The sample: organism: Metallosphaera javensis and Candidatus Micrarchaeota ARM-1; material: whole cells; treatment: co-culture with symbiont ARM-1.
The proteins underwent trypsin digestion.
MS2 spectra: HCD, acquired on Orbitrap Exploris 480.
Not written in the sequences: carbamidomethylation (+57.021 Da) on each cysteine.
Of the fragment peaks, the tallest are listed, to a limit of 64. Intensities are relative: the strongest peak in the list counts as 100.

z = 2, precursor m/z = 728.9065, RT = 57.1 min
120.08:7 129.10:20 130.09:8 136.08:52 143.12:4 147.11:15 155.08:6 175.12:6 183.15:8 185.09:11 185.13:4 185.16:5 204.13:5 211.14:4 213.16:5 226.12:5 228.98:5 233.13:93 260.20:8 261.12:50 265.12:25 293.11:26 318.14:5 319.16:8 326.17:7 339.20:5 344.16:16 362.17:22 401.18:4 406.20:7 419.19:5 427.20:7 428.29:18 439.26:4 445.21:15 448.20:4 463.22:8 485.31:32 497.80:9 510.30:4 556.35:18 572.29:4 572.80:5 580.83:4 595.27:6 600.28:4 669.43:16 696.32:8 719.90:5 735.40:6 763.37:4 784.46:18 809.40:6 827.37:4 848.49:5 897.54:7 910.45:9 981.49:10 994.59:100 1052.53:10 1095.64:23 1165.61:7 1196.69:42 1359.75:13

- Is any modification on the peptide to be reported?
  No modifications to list.

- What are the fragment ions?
  147.11: y1 +K | 260.20: y2 +L | 428.29: y4 +PA | 485.31: y5 +G | 556.35: y6 +A | 669.43: y7 +L | 784.46: y8 +D | 897.54: y9 +I | 994.59: y10 +P | 497.80: y10^2+ | 1095.64: y11 +T | 1196.69: y12 +T | 1359.75: y13 +Y | 261.12: b2 +PY | 362.17: b3 +T | 463.22: b4 +T | 129.10: y1-H2O | 130.09: y1-NH3 | 344.16: b3-H2O | 445.21: b4-H2O | 233.13: a2 | 719.90: precursor-H2O^2+ | 155.08: int GP | 183.15: int PI-CO | 185.13: int LA | 211.14: int PI | 226.12: int AGP | 265.12: int YT | 326.17: int PID | 339.20: int LAGP | 439.26: int PIDL | 510.30: int PIDLA | 136.08: imm(Y)

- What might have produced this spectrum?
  {"PYTTPIDLAGPALK": "99%"}

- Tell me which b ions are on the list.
  b2, b3 and b4.

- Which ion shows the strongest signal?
  m/z: 994.59 | Ion: y10 | Description: the last 10 residues (PIDLAGPALK), charge 1+